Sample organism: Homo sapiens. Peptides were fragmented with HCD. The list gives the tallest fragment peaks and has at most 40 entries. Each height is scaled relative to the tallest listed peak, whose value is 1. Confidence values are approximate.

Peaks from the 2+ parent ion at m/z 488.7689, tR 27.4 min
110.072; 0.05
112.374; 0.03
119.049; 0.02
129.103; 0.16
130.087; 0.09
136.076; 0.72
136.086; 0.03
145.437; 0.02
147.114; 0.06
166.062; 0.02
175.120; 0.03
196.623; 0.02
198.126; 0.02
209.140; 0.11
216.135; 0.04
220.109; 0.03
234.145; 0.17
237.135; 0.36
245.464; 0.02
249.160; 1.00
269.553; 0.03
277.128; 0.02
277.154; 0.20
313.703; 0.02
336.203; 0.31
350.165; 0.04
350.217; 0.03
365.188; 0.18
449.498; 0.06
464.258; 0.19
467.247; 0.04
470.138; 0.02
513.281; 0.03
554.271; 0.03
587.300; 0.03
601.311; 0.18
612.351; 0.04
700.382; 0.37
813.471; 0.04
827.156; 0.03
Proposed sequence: YIVHVMSK
P(correct): 99%
Modifications: none | Theoretical neutral mass: 975.5212 Da | Precursor error: +2.1 ppm | Intensity explained: 90% | Protein's organism: Homo sapiens | Precursor neutral mass: 975.523 Da | Order taken from the database: none
Peaks accounted for:
110.072,imm H
129.103,y1-H2O
130.087,y1-NH3
136.076,imm Y
147.114,y1
209.140,VH-CO internal
216.135,y2-H2O
234.145,y2
237.135,VH internal
249.160,a2
277.154,b2
336.203,VHV internal
350.217,IVH internal
365.188,y3
464.258,y4
467.247,VHVM internal
513.281,b4
601.311,y5
612.351,b5
700.382,y6
813.471,y7